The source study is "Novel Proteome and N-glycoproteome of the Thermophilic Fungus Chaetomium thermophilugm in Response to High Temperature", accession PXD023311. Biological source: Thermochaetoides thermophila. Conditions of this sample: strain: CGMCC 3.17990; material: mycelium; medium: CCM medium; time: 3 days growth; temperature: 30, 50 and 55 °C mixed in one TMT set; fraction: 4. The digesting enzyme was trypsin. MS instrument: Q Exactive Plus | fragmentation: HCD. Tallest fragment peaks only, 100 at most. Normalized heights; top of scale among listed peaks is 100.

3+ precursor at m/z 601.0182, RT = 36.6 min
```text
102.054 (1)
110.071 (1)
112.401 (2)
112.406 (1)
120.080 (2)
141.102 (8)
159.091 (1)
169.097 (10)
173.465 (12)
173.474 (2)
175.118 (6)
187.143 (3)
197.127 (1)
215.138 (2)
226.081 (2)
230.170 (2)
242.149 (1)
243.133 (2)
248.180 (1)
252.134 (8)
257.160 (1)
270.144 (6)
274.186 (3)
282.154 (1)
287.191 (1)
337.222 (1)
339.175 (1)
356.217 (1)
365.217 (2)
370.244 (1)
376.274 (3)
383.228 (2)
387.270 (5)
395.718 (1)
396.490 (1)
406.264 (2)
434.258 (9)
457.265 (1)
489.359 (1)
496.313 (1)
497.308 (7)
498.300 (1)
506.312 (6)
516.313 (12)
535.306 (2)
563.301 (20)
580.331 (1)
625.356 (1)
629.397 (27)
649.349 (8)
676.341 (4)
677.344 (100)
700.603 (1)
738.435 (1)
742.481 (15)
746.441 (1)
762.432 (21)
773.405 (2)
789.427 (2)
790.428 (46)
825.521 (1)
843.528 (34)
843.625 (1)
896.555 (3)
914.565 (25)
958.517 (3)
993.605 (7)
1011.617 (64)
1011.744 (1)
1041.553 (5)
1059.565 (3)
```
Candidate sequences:
1. (+229.16)-GFENLPATLLELVR, 99%
Formula: C80[13C]4H138N19[15N]O23
Calculated monoisotopic mass: 1800.0348 Da
Precursor mass error: -1.1 ppm
Explained intensity: 91%
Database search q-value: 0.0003
From protein: ATP-dependent RNA helicase (CTHT_0033080, G0S5I5)
Residues: 324-337
Protein's organism: Chaetomium thermophilum
Order not fixed by the main ion series: none
Annotation: {"imm E": 102.05, "imm F": 120.08, "int. PA-CO": 141.10, "int. PA": 169.10, "y(1)": 175.12, "int. TL-CO": 187.14, "int. TL-H2O": 197.13, "int. TL": 215.14, "intact tag": 230.17, "int. LE": 243.13, "int. PAT-H2O": 252.13, "y(2)-NH3": 257.16, "int. PAT": 270.14, "y(2)": 274.19, "b(1)": 287.19, "int. LLE": 356.22, "y(3)-NH3": 370.24, "int. LPAT": 383.23, "y(3)": 387.27, "a(2)": 406.26, "b(2)": 434.26, "int. TLLE": 457.27, "int. PATLL": 496.31, "y(9)-H2O 2+": 497.31, "y(4)-H2O": 498.30, "y(9) 2+": 506.31, "y(4)": 516.31, "a(3)": 535.31, "b(3)": 563.30, "int. PATLLE": 625.36, "y(5)": 629.40, "a(4)": 649.35, "b(4)": 677.34, "y(6)": 742.48, "a(5)": 762.43, "b(5)-NH3": 773.41, "b(5)": 790.43, "y(7)-H2O": 825.52, "y(7)": 843.53, "y(8)-H2O": 896.56, "y(8)": 914.57, "b(7)": 958.52, "y(9)-H2O": 993.61, "y(9)": 1011.62, "b(8)-H2O": 1041.55, "b(8)": 1059.57}